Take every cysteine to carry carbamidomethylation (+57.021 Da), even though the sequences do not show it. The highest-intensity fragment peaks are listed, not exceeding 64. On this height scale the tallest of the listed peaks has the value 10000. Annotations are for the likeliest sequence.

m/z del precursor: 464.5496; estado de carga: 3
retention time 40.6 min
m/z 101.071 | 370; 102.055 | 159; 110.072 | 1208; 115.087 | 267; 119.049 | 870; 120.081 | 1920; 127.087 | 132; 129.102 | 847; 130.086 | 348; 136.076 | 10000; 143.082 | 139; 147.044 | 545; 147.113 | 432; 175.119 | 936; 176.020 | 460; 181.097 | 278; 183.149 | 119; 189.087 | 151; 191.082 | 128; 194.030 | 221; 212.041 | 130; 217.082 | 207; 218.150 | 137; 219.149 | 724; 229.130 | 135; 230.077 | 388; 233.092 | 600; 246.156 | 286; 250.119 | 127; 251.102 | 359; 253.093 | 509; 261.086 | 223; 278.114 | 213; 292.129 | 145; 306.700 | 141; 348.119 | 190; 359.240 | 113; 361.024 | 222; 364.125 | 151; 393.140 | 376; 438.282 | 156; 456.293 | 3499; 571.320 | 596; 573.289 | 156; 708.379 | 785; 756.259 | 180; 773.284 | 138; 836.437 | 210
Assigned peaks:
mz,ion
175.119,y1 +R
246.156,y2 +A
359.240,y3 +L
456.293,y4 +P
571.320,y5 +D
708.379,y6 +H
836.437,y7 +Q
278.114,b2 +YN
393.140,b3 +D
229.130,y2-NH3
438.282,y4-H2O
261.086,b2-NH3
250.119,a2
230.077,internal-ND
253.093,internal-HD
292.129,internal-YQ
101.071,imm Q
110.072,imm H
136.076,imm Y
Best match: YNDYQHDPLAR [almost certain]
Formula: C61H86N18O20; Error: +0.3 ppm; Share of listed intensity explained: 66%; Cleavages seen: 9 of 10; Neutral mass: 1390.627 Da; Residues whose order the peaks leave open: Y1-N2

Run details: Proteolytic enzyme: trypsin. The instrument was Q Exactive.